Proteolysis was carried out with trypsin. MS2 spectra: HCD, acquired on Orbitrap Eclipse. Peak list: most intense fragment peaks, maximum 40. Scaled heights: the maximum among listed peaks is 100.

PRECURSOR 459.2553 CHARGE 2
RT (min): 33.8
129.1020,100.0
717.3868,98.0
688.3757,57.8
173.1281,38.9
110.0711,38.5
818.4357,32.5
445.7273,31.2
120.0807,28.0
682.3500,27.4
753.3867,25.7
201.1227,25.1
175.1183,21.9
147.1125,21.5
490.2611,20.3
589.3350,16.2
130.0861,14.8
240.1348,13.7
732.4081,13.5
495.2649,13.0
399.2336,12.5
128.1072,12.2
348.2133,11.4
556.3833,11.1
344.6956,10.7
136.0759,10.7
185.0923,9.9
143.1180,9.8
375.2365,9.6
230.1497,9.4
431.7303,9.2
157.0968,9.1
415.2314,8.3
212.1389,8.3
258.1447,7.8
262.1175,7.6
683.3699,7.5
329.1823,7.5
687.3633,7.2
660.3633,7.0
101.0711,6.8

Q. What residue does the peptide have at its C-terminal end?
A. Arginine, i.e. R.

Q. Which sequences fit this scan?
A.
1. VTGAVDVTR	very high, 99%

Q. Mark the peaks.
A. 173.1281 (a2) | 175.1183 (y1) | 201.1227 (b2) | 230.1497 (a3) | 240.1348 (b3-H2O) | 258.1447 (b3) | 329.1823 (b4) | 375.2365 (y3) | 490.2611 (y4) | 589.3350 (y5) | 660.3633 (y6) | 717.3868 (y7) | 818.4357 (y8)

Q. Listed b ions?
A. b2, b3 and b4.

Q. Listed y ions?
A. y1, y3, y4, y5, y6, y7 and y8.